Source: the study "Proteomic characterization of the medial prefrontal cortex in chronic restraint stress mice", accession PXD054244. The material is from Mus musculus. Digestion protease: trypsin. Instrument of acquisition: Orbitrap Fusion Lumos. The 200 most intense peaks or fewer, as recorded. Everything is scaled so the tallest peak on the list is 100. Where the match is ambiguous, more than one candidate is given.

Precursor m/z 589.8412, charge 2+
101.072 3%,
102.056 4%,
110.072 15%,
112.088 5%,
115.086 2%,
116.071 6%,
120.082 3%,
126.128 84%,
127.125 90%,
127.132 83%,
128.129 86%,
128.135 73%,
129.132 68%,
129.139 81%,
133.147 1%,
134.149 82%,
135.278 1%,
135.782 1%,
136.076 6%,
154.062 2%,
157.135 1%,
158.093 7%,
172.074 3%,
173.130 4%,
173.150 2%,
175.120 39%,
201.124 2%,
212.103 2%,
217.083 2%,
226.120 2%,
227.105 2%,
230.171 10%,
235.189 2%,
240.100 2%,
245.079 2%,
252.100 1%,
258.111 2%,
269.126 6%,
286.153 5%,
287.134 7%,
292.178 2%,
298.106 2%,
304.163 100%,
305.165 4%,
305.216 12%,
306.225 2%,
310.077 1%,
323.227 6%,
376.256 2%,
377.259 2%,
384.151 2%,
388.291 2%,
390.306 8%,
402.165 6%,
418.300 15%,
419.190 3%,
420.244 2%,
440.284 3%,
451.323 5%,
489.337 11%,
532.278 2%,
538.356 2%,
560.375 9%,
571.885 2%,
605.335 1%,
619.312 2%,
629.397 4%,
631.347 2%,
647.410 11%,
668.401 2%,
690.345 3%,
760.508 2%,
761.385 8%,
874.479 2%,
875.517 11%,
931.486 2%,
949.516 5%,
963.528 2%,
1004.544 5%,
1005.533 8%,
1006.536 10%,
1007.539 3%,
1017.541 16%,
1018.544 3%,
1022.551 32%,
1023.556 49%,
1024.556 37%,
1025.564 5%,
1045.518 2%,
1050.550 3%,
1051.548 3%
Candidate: [+304.2071]-LAASLDER
Reliability: 99%
Next best: none
Error: +4.3 ppm
Intensity explained: 76%
Backbone bonds with an ion: 7 of 7
Species: Mus musculus
Precursor neutral mass: 1177.668 Da
Residues whose order the peaks leave open: none
Interpreted peaks:
ion	m/z
immonium E	102.056
immonium R-NH3	112.088
tag reporter	126.128
tag reporter	127.125
tag reporter	127.132
tag reporter	128.129
tag reporter	128.135
tag reporter	129.132
tag reporter	129.139
tag reporter	133.147
tag reporter	134.149
y1-NH3	158.093
int SL-CO	173.130
y1	175.120
int SL	201.124
int DE-CO	217.083
int DE	245.079
y2-H2O	286.153
y2-NH3	287.134
y2	304.163
y2 iso1	305.165
whole tag	305.216
a1	390.306
y3-NH3	402.165
b1	418.300
y3	419.190
b2	489.337
y4	532.278
b3	560.375
y5	619.312
b4-H2O	629.397
b4	647.410
y6	690.345
y7	761.385
b6	875.517